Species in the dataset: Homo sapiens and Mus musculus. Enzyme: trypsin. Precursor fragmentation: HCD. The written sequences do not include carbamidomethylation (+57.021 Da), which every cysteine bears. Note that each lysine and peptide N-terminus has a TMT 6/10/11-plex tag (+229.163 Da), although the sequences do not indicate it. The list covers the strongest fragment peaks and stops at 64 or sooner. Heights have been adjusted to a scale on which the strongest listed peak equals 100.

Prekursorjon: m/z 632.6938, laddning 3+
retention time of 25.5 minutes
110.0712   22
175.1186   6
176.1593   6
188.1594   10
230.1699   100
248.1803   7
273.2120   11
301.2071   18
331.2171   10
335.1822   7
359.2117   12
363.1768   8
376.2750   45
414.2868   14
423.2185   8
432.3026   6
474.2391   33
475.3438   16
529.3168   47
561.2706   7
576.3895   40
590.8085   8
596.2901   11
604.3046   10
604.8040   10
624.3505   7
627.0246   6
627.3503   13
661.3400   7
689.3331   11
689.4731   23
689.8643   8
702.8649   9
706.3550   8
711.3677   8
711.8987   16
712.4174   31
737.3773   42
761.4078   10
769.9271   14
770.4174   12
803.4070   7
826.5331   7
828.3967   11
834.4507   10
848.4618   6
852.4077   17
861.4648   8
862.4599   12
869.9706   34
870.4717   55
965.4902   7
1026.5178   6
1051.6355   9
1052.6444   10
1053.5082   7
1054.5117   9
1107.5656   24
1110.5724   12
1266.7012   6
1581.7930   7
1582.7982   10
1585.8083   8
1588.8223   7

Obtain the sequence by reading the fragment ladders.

Precursor neutral mass is 1895.060 Da (m/z 632.6938, charge state 3+).

The y ions, taken from the C-terminus, build up from water plus a proton (19.018):
y1 376.2750: +357.2572 = K(+229.16)
y2 475.3438: +99.0688 = V
y3 576.3895: +101.0457 = T
y4 689.4731: +113.0836 = L/I
y5 826.5331: +137.0600 = H
y? 1051.6355: +225.1024 = maybe P + Q; order not shown
From: last y ion; to: whole peptide (MH+); difference: 844.43 = a stretch of undetermined residues

From the N-terminus, the b series, with one proton (1.007) as its origin:
b1 359.2117: +358.2044 = E with the terminal +229.16
b2 474.2391: +115.0274 = D
b3 561.2706: +87.0315 = S
b4 689.3331: +128.0625 = Q

Given the precursor mass, the b ion at 689.3331 and the y ion at 1051.6355 break bonds that are 156.11 apart: R

What the steps support is EDSQR{225.1024}HLTVK; they leave the rest open. I and L are not distinguished.

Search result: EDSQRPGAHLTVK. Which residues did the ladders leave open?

225.1024: PGA, 225.111 by calculation
Its calculated mass is 1895.063 Da, and the precursor gives 1895.060.

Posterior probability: 99%
Annotation: 110.0712 immonium H; 230.1699 tag ion; 331.2171 a1; 359.2117 b1; 363.1768 int PGAH; 376.2750 y1; 423.2185 b5^2; 474.2391 b2; 475.3438 y2; 561.2706 b3; 576.3895 y3; 604.3046 b9^2; 604.8040 b9^2+i; 627.0246 parent-NH3^3; 689.3331 b4; 689.4731 y4; 711.3677 b11^2; 826.5331 y5; 828.3967 b5-NH3; 1051.6355 y8; 1052.6444 y8+i; 1053.5082 b8-NH3